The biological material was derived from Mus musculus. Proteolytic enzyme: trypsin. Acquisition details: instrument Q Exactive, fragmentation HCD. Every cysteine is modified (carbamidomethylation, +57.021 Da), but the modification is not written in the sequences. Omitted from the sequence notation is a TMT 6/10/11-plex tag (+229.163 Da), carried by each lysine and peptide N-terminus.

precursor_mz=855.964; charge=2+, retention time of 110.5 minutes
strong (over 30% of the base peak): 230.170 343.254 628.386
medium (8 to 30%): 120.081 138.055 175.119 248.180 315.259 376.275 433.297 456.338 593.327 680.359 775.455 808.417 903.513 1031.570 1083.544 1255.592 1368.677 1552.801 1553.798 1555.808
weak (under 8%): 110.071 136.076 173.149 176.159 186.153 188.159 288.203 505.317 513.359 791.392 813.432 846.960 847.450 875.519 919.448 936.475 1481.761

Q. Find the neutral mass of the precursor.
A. A neutral mass of 1709.913 Da follows from (m/z − 1.00728) × 2.

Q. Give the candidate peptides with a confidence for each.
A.
1) LLGDFQQSCGK, firm

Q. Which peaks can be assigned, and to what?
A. 120.081 is immonium F, 230.170 is cleaved tag, 315.259 is a1, 343.254 is b1, 376.275 is y1, 433.297 is y2, 456.338 is b2, 513.359 is b3, 593.327 is y3, 628.386 is b4, 680.359 is y4, 775.455 is b5, 791.392 is y5-17, 808.417 is y5, 846.960 is precursor-18(2+), 847.450 is precursor-17(2+), 875.519 is a6, 903.513 is b6, 919.448 is y6-17, 936.475 is y6, 1031.570 is b7, 1083.544 is y7, 1255.592 is y9, 1368.677 is y10

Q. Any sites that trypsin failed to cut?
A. The peptide contains none.

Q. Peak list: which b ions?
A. b1, b2, b3, b4, b5, b6 and b7.

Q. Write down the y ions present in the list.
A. y1, y2, y3, y4, y5, y6, y7, y9 and y10.

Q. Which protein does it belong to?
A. Guanine nucleotide-binding protein-like 3 (Gnl3, Q8CI11), residues 238 to 248.